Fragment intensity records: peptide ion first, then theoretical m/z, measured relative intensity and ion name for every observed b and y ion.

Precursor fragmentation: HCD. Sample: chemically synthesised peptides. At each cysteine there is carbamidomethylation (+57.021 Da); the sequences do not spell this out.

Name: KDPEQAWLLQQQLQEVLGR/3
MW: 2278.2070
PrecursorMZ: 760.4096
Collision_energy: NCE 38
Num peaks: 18
175.119 756 y1+
232.140 659 y2+
244.129 172 b2+
345.224 528 y3+
444.293 407 y4+
573.336 633 y5+
598.283 135 b5+
669.320 487 b6+
701.394 999 y6+
814.478 806 y7+
841.473 164 y14++
855.400 447 b7+
942.537 728 y8+
968.484 587 b8+
1070.595 542 y9+
1081.568 314 b9+
1198.654 273 y10+
1311.738 114 y11+

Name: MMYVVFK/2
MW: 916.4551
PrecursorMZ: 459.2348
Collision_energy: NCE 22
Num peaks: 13
147.113 29 y1+
263.088 282 b2+
294.181 82 y2+
328.194 16 y5++
393.250 73 y3+
393.715 20 y6++
426.152 41 b3+
492.318 95 y4+
525.220 21 b4+
624.288 11 b5+
655.381 999 y5+
771.357 5 b6+
786.422 568 y6+

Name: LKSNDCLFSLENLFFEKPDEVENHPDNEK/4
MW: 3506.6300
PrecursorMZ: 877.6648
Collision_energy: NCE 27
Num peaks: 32
147.113 279 y1+
242.186 460 b2+
390.198 176 y3+
416.205 81 b7++
558.288 265 b5+
602.278 829 y5+
609.611 134 y15+++
654.319 104 b11++
658.634 256 y16+++
696.329 166 y17+++
711.340 411 b12++
711.810 999 y12++
718.319 201 b6+
767.882 421 b13++
775.858 256 y13++
777.357 268 y19+++
831.403 412 b7+
840.379 153 y14++
841.416 239 b14++
844.063 117 y21+++
913.913 794 y15++
969.460 240 b24+++
978.471 302 b8+
979.472 265 b16++
987.447 973 y16++
1065.503 251 b9+
1101.011 186 y18++
1165.532 356 y19++
1178.587 248 b10+
1222.074 241 y20++
1265.590 258 y21++
1422.613 324 y12+

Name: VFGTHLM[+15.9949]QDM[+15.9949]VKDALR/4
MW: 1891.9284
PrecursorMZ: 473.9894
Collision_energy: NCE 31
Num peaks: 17
175.119 176 y1+
247.144 43 b2+
288.203 19 y2+
301.685 29 y5++
359.240 186 y3+
424.737 110 y7++
474.267 999 y4+
496.915 181 y12+++
523.242 38 b9++
546.279 39 y9++
549.604 322 y14+++
598.627 488 y15+++
602.362 272 y5+
619.797 77 y10++
676.339 117 y11++
701.430 109 y6+
744.869 33 y12++

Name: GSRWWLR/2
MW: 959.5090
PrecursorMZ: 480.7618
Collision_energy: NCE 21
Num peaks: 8
145.061 32 b2+
175.119 911 y1+
288.203 117 y2+
301.162 208 b3+
474.282 178 y3+
660.362 362 y4+
673.320 129 b5+
786.405 999 b6+

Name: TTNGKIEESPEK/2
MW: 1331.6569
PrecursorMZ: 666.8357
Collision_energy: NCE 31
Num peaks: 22
147.113 339 y1+
203.103 391 b2+
317.146 51 b3+
373.208 679 y3+
374.167 84 b4+
460.240 532 y4+
480.256 78 y8++
502.262 177 b5+
508.767 88 y9++
565.788 857 y10++
589.283 257 y5+
615.346 262 b6+
616.312 356 y11++
718.325 594 y6+
744.389 144 b7+
831.409 999 y7+
873.431 179 b8+
959.504 311 y8+
960.463 318 b9+
1016.526 554 y9+
1130.569 668 y10+
1186.559 76 b11+

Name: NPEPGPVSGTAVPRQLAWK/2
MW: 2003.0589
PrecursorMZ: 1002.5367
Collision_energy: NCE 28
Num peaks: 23
212.103 144 b2+
333.192 40 y2+
341.146 133 b3+
404.229 27 y3+
495.220 10 b5+
517.313 7 y4+
691.341 23 b7+
755.430 30 y14++
783.941 37 y15++
832.468 999 y16++
836.444 12 b17++
896.989 220 y17++
898.526 147 y7+
929.484 58 b18++
945.515 168 y18++
997.594 21 y8+
1007.479 10 b11+
1106.548 45 b12+
1226.700 45 y11+
1313.732 60 y12+
1509.854 23 y14+
1566.875 13 y15+
1663.928 118 y16+

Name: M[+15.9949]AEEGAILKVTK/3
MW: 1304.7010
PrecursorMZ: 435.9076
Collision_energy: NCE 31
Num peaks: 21
147.113 457 y1+
219.080 234 b2+
238.166 98 y4++
248.160 450 y2+
294.708 243 y5++
347.229 486 y3+
348.122 107 b3+
351.250 153 y6++
386.768 78 y7++
415.279 152 y8++
475.324 581 y4+
479.800 193 y9++
534.186 59 b5+
544.322 117 y10++
579.840 209 y11++
588.408 999 y5+
605.224 98 b6+
701.492 291 y6+
772.529 40 y7+
829.551 246 y8+
958.593 106 y9+

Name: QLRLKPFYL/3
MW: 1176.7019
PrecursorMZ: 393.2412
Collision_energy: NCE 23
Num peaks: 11
132.102 999 y1+
295.165 200 y2+
368.745 20 b6++
398.251 35 b3+
442.279 141 b7++
468.787 32 y7++
511.335 95 b4+
523.811 536 b8++
525.329 153 y8++
539.286 61 y4+
639.430 92 b5+

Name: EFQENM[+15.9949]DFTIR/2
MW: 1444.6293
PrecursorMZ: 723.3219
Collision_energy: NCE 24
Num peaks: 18
175.119 565 y1+
277.118 163 b2+
288.203 339 y2+
389.251 794 y3+
405.177 214 b3+
456.716 81 y7++
521.237 44 y8++
534.219 106 b4+
536.319 313 y4+
585.266 839 y9++
648.262 47 b5+
651.346 506 y5+
658.801 185 y10++
795.298 31 b6+
798.381 413 y6+
912.424 995 y7+
1041.467 999 y8+
1169.526 331 y9+

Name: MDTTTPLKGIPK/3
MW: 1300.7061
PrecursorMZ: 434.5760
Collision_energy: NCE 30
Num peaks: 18
147.113 187 y1+
244.166 999 y2+
247.075 274 b2+
271.687 9 y5++
348.122 38 b3+
357.250 59 y3+
376.755 478 y7++
414.271 157 y4+
427.279 225 y8++
477.803 109 y9++
528.327 240 y10++
542.366 175 y5+
585.840 405 y11++
655.450 72 y6+
752.503 994 y7+
853.551 239 y8+
945.471 29 b9+
954.598 112 y9+